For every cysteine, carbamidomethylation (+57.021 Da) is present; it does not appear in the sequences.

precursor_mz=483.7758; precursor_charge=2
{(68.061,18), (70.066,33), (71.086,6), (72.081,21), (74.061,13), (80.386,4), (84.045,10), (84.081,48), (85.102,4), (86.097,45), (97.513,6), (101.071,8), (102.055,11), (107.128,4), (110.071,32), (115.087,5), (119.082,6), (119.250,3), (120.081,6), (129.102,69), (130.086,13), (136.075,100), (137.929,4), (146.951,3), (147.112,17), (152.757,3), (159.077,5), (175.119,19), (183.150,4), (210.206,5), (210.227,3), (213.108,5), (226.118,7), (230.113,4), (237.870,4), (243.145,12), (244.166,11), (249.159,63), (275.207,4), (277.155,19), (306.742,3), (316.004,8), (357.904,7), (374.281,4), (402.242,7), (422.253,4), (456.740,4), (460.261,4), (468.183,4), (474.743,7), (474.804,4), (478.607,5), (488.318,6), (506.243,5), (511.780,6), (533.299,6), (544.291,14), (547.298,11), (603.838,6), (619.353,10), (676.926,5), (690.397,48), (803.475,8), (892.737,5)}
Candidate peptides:
* YLAMNKVK	98%
Modified residues: none
Calculated monoisotopic mass: 965.5368 Da
Error: +0.2 ppm
Matched intensity: 58%
Bonds covered: 6 of 7
Protein: Histidine--tRNA ligase, mitochondrial (HARS2, P49590)
Protein's organism: Homo sapiens
Measured neutral mass: 965.537 Da
Stretches of unproven order: K6-V7
Peak annotations: immonium V (72.081); immonium K-NH3 (84.081); immonium L/I (86.097); y1-H2O (129.102); y1-NH3 (130.086); immonium Y (136.075); y1 (147.112); NK internal (243.145); a2 (249.159); b2 (277.155); y3 (374.281); y7++ (402.242); y4 (488.318); y5 (619.353); y6 (690.397); y7 (803.475)

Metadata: Species listed for the study: Homo sapiens and Mus musculus. Cleavage enzyme: trypsin. Instrument used: Q Exactive.